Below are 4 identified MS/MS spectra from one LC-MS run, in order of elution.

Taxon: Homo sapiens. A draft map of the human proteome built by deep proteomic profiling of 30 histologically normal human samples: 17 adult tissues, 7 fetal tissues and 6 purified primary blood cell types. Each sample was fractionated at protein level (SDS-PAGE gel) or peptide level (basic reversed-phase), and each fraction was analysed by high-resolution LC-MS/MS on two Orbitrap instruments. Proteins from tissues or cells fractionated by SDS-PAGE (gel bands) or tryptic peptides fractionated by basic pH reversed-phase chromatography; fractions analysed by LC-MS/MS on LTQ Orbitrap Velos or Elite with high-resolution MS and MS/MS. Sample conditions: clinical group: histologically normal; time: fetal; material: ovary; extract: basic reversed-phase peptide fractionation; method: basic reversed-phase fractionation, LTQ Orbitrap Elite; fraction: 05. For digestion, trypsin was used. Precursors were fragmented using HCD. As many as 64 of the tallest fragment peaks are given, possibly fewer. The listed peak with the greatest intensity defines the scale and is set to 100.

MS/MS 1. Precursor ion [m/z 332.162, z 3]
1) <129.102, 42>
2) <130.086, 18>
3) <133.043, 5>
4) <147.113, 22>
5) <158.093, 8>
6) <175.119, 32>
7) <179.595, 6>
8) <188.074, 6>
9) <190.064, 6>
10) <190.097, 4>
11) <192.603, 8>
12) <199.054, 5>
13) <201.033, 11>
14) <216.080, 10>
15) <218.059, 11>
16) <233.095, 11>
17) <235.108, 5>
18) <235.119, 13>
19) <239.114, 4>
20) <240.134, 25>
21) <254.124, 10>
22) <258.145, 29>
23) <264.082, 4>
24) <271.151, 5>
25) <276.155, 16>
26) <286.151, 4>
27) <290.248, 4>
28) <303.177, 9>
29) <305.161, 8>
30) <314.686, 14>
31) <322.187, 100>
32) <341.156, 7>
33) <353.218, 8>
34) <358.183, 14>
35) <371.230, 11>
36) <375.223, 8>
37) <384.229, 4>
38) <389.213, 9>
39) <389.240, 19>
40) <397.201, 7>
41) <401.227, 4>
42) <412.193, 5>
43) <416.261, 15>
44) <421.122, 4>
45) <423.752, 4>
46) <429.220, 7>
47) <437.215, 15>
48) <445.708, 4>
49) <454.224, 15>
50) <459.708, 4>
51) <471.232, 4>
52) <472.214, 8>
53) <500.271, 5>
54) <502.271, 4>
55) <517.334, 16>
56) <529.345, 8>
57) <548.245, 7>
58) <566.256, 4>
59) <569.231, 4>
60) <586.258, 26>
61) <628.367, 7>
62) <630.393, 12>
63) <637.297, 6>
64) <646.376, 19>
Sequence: GC(cam)MEKIEK (confidence 99%)
Cleavages seen: 6 of 7
From protein: Poly [ADP-ribose] polymerase 1 (PARP1, P09874)
Precursor neutral mass: 993.464 Da
Labelled peaks: 147.113 = y1, 276.155 = y2, 389.240 = y3, 517.334 = y4, 646.376 = y5, 389.213 = y6++, 218.059 = b2, 129.102 = y1-H2O, 130.086 = y1-NH3, 258.145 = y2-H2O, 371.230 = y3-H2O, 628.367 = y5-H2O, 314.686 = y5-H2O++, 190.064 = a2, 421.122 = internal C(cam)ME, 500.271 = internal EKIE, 502.271 = internal MEKI, 133.043 = imm(C(cam))

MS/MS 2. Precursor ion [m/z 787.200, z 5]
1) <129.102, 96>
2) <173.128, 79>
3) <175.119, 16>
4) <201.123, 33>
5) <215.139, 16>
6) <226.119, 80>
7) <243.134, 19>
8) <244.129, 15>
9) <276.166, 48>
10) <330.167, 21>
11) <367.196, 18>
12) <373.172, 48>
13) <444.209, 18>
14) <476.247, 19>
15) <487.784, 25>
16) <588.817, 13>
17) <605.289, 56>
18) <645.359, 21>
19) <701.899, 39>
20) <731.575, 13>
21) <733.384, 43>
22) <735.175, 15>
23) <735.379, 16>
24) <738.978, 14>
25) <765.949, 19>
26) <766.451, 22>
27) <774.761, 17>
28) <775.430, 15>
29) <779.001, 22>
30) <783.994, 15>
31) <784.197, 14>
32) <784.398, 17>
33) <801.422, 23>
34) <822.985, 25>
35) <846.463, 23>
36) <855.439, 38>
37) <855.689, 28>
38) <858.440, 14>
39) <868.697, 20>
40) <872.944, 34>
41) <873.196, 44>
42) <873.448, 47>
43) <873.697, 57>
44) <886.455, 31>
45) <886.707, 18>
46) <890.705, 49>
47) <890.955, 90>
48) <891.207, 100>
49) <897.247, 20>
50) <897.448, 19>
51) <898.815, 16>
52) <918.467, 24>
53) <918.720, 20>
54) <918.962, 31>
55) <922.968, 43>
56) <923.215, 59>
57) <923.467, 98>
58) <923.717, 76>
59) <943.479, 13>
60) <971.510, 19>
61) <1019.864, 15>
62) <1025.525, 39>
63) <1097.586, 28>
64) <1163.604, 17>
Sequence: (carb)-SLEAASEKYSEKEDKYEEEIKLLSDKLKEAETR (confidence 99%)
Cleavages seen: 17 of 32
From protein: Tropomyosin alpha-4 chain (TPM4, P67936)
Precursor neutral mass: 3930.964 Da
Labelled peaks: 175.119 = y1, 276.166 = y2, 476.247 = y4, 605.289 = y5, 733.384 = y6, 367.196 = y6++, 846.463 = y7, 487.784 = y8++, 588.817 = y10++, 645.359 = y11++, 701.899 = y12++, 765.949 = y13++, 1097.586 = y18++, 774.761 = y19+++, 898.815 = y22+++, 1163.604 = y29+++, 244.129 = b2, 373.172 = b3, 444.209 = b4, 226.119 = b2-H2O, 766.451 = y13++ M+1

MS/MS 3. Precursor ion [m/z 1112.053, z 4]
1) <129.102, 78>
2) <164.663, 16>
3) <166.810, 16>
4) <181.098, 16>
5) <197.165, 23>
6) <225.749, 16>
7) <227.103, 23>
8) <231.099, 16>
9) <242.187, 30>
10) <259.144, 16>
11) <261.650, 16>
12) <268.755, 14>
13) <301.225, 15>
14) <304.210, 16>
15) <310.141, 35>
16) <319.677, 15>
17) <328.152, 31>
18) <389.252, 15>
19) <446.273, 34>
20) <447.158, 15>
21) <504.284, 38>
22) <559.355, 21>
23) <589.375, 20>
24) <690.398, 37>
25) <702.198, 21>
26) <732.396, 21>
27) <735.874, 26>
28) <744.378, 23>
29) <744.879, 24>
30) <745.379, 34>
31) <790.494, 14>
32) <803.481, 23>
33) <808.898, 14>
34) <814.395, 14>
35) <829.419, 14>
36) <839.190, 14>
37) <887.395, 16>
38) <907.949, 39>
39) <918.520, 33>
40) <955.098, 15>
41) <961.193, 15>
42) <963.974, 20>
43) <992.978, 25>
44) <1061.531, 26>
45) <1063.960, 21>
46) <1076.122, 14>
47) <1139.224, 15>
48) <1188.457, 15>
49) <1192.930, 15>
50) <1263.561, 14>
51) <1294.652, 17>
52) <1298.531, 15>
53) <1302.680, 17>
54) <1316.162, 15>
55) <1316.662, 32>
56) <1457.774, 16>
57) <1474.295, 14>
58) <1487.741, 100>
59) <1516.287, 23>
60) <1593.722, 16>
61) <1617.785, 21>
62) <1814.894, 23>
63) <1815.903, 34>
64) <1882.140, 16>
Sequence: KIFDIDEAEEGVKDLKIESDVQEPTEPEDDLDIMLGNKK (confidence 90%)
Cleavages seen: 13 of 38
From protein: Eukaryotic translation initiation factor 2 subunit 2 (EIF2S2, P20042)
Precursor neutral mass: 4444.183 Da
Labelled peaks: 446.273 = y4, 559.355 = y5, 690.398 = y6, 803.481 = y7, 918.520 = y8, 1487.741 = y13, 744.378 = y13++, 808.898 = y14++, 1814.894 = y16, 907.949 = y16++, 242.187 = b2, 389.252 = b3, 504.284 = b4, 732.396 = b6, 1061.531 = b9, 1316.162 = b23++, 129.102 = y1-H2O, 310.141 = internal EPT-H2O, 328.152 = internal EPT, 744.879 = y13++ M+1, 745.379 = y13++ M+2, 1316.662 = b23++ M+1, 1815.903 = y16 M+1

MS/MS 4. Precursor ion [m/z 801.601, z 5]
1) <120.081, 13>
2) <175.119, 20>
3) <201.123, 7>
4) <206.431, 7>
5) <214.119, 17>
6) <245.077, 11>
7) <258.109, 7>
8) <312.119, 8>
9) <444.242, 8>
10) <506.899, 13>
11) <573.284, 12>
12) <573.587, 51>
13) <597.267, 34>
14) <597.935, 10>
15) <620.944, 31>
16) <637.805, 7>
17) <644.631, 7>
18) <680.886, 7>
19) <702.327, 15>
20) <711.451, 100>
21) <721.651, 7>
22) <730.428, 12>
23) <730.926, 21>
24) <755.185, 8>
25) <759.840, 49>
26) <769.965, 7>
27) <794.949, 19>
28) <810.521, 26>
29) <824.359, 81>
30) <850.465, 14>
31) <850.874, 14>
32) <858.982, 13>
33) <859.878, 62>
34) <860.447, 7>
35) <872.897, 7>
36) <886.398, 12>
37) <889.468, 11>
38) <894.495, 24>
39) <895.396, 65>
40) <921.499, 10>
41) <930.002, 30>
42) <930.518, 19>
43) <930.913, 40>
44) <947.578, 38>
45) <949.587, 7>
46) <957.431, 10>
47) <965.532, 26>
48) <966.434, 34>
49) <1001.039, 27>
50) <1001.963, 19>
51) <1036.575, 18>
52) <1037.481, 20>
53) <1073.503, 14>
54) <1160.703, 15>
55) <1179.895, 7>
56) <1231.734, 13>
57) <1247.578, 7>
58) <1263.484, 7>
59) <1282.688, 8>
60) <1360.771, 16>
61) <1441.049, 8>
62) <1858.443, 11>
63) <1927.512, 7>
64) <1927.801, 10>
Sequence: HKELHLEEEEEDEAAAAAAAAAQEVEANVHVPQVVLR with an M+1 precursor (confidence 90%)
Cleavages seen: 24 of 36
From protein: Paternally-expressed gene 3 protein (PEG3, Q9GZU2)
Precursor neutral mass: 4002.969 Da (M+1 peak)
Labelled peaks: 175.119 = y1, 711.451 = y6, 810.521 = y7, 947.578 = y8, 1160.703 = y10, 1231.734 = y11, 1360.771 = y12, 680.886 = y12++, 730.428 = y13++, 794.949 = y14++, 858.982 = y15++, 894.495 = y16++, 930.002 = y17++, 965.532 = y18++, 1001.039 = y19++, 1036.575 = y20++, 444.242 = b7++, 573.284 = b9++, 637.805 = b10++, 702.327 = b11++, 759.840 = b12++, 506.899 = b12+++, 824.359 = b13++, 859.878 = b14++, 573.587 = b14+++, 895.396 = b15++, 597.267 = b15+++, 930.913 = b16++, 620.944 = b16+++, 966.434 = b17++, 644.631 = b17+++, 1001.963 = b18++, 1037.481 = b19++, 850.465 = y15-NH3++, 921.499 = y17-NH3++, 850.874 = b14-H2O++, 886.398 = b15-H2O++, 957.431 = b17-H2O++, 214.119 = internal NV, 245.077 = internal ED, 258.109 = internal QE, 730.926 = y13++ M+1